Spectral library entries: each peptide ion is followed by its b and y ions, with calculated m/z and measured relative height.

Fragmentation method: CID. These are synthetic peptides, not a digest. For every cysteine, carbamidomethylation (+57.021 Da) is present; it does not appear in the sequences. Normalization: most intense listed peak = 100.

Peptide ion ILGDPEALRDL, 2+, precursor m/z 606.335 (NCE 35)
227.175	17	b2
247.129	1	y2
284.197	3	b3
399.224	34	b4
403.230	10	y3
407.227	13	y7 2+
464.740	2	y8 2+
483.274	4	b9 2+
493.251	3	y9 2+
496.277	1	b5
516.314	6	y4
540.788	8	b10 2+
549.793	16	y10 2+
587.351	6	y5
625.319	3	b6
696.356	5	b7
716.394	3	y6
809.440	7	b8
813.446	100	y7
928.473	6	y8
965.541	3	b9
985.495	62	y9
1098.579	4	y10

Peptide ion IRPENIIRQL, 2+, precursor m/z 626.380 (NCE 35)
260.160	3	y2
270.192	11	b2
362.211	2	b6 2+
367.245	100	b3
378.740	32	y6 2+
416.262	5	y3
443.261	2	y7 2+
491.788	8	y8 2+
496.288	13	b4
496.804	24	b8 2+
529.346	10	y4
560.833	22	b9 2+
569.838	70	y9 2+
610.331	6	b5
642.430	2	y5
723.415	6	b6
756.473	10	y6
836.499	4	b7
982.568	39	y8
992.600	2	b8

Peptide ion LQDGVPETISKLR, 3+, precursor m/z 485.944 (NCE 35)
242.150	16	b2
288.203	1	y2
357.177	4	b3
359.235	6	y6 2+
416.298	4	y3
472.282	24	y8 2+
503.330	3	y4
513.267	2	b5
521.816	2	y9 2+
550.327	21	y10 2+
607.841	100	y11 2+
616.414	2	y5
671.870	14	y12 2+
943.557	3	y8

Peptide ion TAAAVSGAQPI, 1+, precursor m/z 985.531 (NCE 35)
414.235	4	b5
501.267	2	b6
558.288	3	b7
572.304	6	y6
629.325	16	b8
671.372	2	y7
742.409	1	y8
757.384	100	b9
813.446	1	y9
854.437	7	b10

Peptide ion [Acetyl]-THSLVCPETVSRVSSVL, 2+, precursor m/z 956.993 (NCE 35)
281.124	1	b2
368.156	7	b3
423.756	1	y8 2+
481.241	10	b4
580.309	16	b5
583.779	4	b10 2+
587.327	2	y11 2+
660.404	3	y6
667.343	17	y12 2+
705.346	4	b12 2+
716.877	3	y13 2+
740.340	14	b6
747.436	9	y7
754.880	8	b13 2+
773.419	1	y14 2+
798.396	11	b14 2+
816.935	5	y15 2+
837.392	3	b7
841.912	7	b15 2+
846.504	3	y8
885.464	13	y16 2+
891.446	22	b16 2+
947.552	100	y9
966.435	2	b8
1067.483	1	b9
1076.595	4	y10
1166.551	1	b10
1173.647	28	y11
1333.678	33	y12
1409.684	1	b12
1432.746	11	y13
1545.830	3	y14
1632.863	3	y15

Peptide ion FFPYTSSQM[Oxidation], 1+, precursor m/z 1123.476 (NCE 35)
381.144	1	y3
468.176	4	y4
569.224	10	y5
656.308	3	b5
732.287	2	y6
743.340	4	b6
829.340	100	y7
830.372	5	b7
958.430	15	b8
976.408	2	y8

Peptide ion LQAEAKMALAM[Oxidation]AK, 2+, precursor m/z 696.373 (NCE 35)
218.150	4	y2
242.150	31	b2
313.187	19	b3
365.185	23	y3
376.196	4	y7 2+
386.705	4	b7 2+
436.222	25	y4
440.243	6	y8 2+
442.230	15	b4
475.762	4	y9 2+
513.267	25	b5
514.284	10	b10 2+
540.283	10	y10 2+
549.307	40	y5
575.802	100	y11 2+
587.802	12	b11 2+
620.344	58	y6
623.320	10	b12 2+
639.831	48	y12 2+
641.362	23	b6
751.384	96	y7
772.402	29	b7
843.439	29	b8
879.479	65	y8
950.516	79	y9
956.523	35	b9
1027.560	29	b10
1079.559	38	y10
1150.596	96	y11
1174.596	17	b11
1245.633	33	b12
1278.654	15	y12

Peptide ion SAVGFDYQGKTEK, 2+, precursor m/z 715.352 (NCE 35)
258.145	6	b3
276.155	3	y2
315.166	3	b4
345.693	3	y6 2+
377.203	11	y3
427.224	3	y7 2+
462.235	5	b5
484.738	3	y8 2+
505.298	3	y4
527.254	14	b10 2+
558.272	8	y9 2+
562.320	16	y5
577.262	11	b6
586.783	38	y10 2+
636.317	100	y11 2+
642.299	6	b12 2+
671.836	56	y12 2+
690.378	8	y6
740.325	3	b7
853.441	30	y7
868.384	4	b8
925.405	2	b9
968.468	34	y8
1053.500	6	b10
1115.537	14	y9
1154.548	8	b11
1172.558	31	y10
1271.627	3	y11
1283.590	10	b12

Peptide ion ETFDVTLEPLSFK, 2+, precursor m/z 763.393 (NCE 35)
294.181	3	y2
381.213	9	y3
493.193	5	b4
494.297	1	y4
574.814	5	y10 2+
591.350	62	y5
592.261	34	b5
648.348	5	y11 2+
693.309	7	b6
698.872	1	y12 2+
720.393	62	y6
806.393	10	b7
833.477	35	y7
934.524	100	y8
935.436	50	b8
1033.593	12	y9
1145.573	5	b10
1148.620	8	y10
1232.604	3	b11
1295.688	7	y11
1379.673	1	b12